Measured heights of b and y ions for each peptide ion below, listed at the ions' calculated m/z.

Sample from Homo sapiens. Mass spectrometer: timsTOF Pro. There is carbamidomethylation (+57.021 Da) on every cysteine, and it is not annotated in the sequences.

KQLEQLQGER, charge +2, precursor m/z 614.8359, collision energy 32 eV
	361.183,100 (y3+)
	489.242,71 (y4+)
	602.326,89 (y5+)
	627.346,58 (b5+)
	730.384,91 (y6+)
	740.430,30 (b6+)
	859.427,46 (y7+)
	925.510,58 (b8+)
	972.511,70 (y8+)
	1100.569,33 (y9+)

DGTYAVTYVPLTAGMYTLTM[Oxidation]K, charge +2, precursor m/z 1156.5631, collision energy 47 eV
	274.103,95 (b3+)
	508.204,57 (b5+)
	607.272,99 (b6+)
	708.320,100 (b7+)
	871.383,61 (b8+)
	903.431,43 (y7+)
	960.453,60 (y8+)
	970.452,18 (b9+)
	1031.490,50 (y9+)
	1342.675,15 (y12+)
	1441.743,44 (y13+)

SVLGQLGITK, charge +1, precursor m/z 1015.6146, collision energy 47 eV
	418.266,47 (y4+)
	485.272,61 (b5+)
	531.350,13 (y5+)
	655.377,37 (b7+)
	659.409,41 (y6+)
	768.461,38 (b8+)
	829.514,100 (y8+)

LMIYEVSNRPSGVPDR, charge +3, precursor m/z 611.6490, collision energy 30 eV
	245.132,63 (b2+)
	364.190,31 (y7++)
	542.778,42 (y10++)
	592.313,81 (y11++)
	650.322,98 (b5+)
	656.834,100 (y12++)
	723.874,39 (b13++)
	727.373,51 (y7+)
	738.365,83 (y13++)
	772.401,39 (b14++)
	794.908,71 (y14++)
	860.428,43 (y15++)
	1203.619,21 (b10+)

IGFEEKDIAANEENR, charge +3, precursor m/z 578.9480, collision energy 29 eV
	410.198,54 (b7++)
	447.224,61 (b4+)
	547.247,44 (y4+)
	576.266,23 (b5+)
	661.290,32 (y5+)
	704.361,29 (b6+)
	732.327,15 (y6+)
	782.866,47 (y13++)
	803.364,24 (y7+)
	811.376,80 (y14++)
	819.388,26 (b7+)
	932.472,19 (b8+)
	1003.509,22 (b9+)
	1031.475,100 (y9+)
	1074.547,28 (b10+)

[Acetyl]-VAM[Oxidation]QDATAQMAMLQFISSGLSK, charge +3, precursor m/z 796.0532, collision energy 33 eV
	234.145,67 (y2+)
	347.229,87 (y3+)
	404.250,82 (y4+)
	540.308,100 (y10++)
	578.314,65 (y6+)
	691.398,83 (y7+)
	838.467,60 (y8+)
	966.525,98 (y9+)
	1079.609,55 (y10+)
	1087.518,71 (y20++)

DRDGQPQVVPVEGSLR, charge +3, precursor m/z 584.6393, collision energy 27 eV
	379.214,100 (y7++)
	399.180,74 (b7++)
	428.748,66 (y8++)
	432.257,74 (y4+)
	448.715,86 (b8++)
	561.299,71 (y5+)
	572.242,99 (b5+)
	669.295,61 (b6+)
	757.420,98 (y7+)
	797.354,69 (b7+)
	856.489,62 (y8+)
	896.422,77 (b8+)
	955.557,48 (y9+)
	995.490,50 (b9+)
	1577.792,7 (b15+)

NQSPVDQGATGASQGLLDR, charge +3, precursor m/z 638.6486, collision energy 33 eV
	243.109,71 (b2+)
	290.146,68 (y2+)
	573.336,64 (y5+)
	641.289,62 (b6+)
	701.394,100 (y6+)
	769.348,57 (b7+)
	788.426,53 (y7+)
	836.418,44 (y17++)
	859.463,41 (y8+)
	916.485,57 (y9+)
	1017.532,23 (y10+)
	1088.569,34 (y11+)
	1145.591,54 (y12+)
	1388.676,27 (y14+)

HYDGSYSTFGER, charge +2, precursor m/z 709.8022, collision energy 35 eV
	301.130,34 (b2+)
	304.162,77 (y2+)
	361.183,55 (y3+)
	416.156,23 (b3+)
	508.251,47 (y4+)
	560.210,26 (b5+)
	609.299,29 (y5+)
	696.331,34 (y6+)
	723.273,33 (b6+)
	810.305,16 (b7+)
	859.394,42 (y7+)
	911.353,27 (b8+)
	946.427,22 (y8+)
	1003.448,30 (y9+)
	1115.443,7 (b10+)
	1118.475,100 (y10+)
	1281.538,29 (y11+)

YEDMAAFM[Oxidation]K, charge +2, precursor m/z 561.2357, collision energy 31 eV
	408.140,64 (b3+)
	512.254,40 (y4+)
	583.291,54 (y5+)
	610.218,80 (b5+)
	714.331,49 (y6+)
	829.358,67 (y7+)
	958.401,100 (y8+)

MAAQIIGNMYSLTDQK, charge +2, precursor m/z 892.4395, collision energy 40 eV
	274.122,63 (b3+)
	390.198,41 (y3+)
	402.181,91 (b4+)
	491.246,32 (y4+)
	515.265,58 (b5+)
	604.330,100 (y5+)
	628.349,27 (b6+)
	691.362,52 (y6+)
	854.425,52 (y7+)
	930.454,56 (b9+)
	985.466,37 (y8+)
	1099.509,62 (y9+)
	1156.530,71 (y10+)
	1269.614,40 (y11+)
	1382.698,34 (y12+)
	1394.681,30 (b13+)

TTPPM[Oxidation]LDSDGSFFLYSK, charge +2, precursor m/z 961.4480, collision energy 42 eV
	234.145,100 (y2+)
	397.208,60 (y3+)
	510.292,53 (y4+)
	544.244,39 (b5+)
	657.328,54 (b6+)
	657.361,22 (y5+)
	772.355,76 (b7+)
	804.429,66 (y6+)
	859.387,35 (b8+)
	891.461,51 (y7+)
	948.483,27 (y8+)
	974.414,57 (b9+)
	1031.435,29 (b10+)
	1150.542,37 (y10+)
	1265.535,53 (b12+)
	1378.652,22 (y12+)
	1622.741,73 (y14+)